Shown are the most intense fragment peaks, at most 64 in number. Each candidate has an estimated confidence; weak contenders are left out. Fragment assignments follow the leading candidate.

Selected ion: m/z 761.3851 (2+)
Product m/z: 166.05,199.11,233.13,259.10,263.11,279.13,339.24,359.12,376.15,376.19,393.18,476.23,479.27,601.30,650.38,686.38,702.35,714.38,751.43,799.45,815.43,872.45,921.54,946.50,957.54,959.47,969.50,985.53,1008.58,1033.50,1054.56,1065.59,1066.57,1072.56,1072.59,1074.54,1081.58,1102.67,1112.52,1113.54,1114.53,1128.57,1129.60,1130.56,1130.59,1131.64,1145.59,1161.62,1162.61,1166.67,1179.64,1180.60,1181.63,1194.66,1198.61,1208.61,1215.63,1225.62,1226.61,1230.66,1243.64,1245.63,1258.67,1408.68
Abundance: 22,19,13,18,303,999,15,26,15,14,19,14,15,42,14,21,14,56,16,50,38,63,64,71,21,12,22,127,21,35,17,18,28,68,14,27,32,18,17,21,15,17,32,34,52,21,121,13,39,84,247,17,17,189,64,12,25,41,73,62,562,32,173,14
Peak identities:
y2 +PY 279.13
y3 +N 393.18
y13 1408.68
b3 +LPK 339.24
b5 +M(ox)D 601.30
b6 +I 714.38
b7 +T 815.43
b8 +G 872.45
b9 +L 985.53
b10 +S 1072.56
b11 +G 1129.60
b12 +N 1243.64
y3-NH3 376.15
b6-CH4SO 650.38
b7-CH4SO 751.43
b9-CH4SO 921.54
b10-CH4SO 1008.58
b10-H2O 1054.56
b12-CH4SO 1179.64
b12-H2O 1225.62
b12-NH3 1226.61
a9 957.54
SGN internal 259.10
PKM(ox)DIT internal 702.35
Putative IDs:
  LPKM(ox)DITGLSGNPY (confidence 0.99)
Calculated mass: 1520.7545 Da
Precursor error: +0.8 ppm
Matched intensity: 59%
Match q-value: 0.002
Protein: Synaptotagmin-11 (SYT11, Q9BT88)
Precursor neutral mass: 1520.756 Da
Residues the ladder does not order: P2-K3, M4-D5, P13-Y14

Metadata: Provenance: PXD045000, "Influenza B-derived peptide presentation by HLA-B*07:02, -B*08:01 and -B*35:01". The biological material was derived from Homo sapiens. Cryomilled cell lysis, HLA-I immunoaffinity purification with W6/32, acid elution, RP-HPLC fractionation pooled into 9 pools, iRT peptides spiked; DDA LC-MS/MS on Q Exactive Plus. Recorded for this sample: strain: C1R.B*07:02; material: B-lymphoblastoid cells; genotype: transfected with HLA-B*07:02; treatment: uninfected; extract: HLA class I peptides immunopurified with W6/32 antibody; fraction: pool 2. These are peptides measured without any protease digest.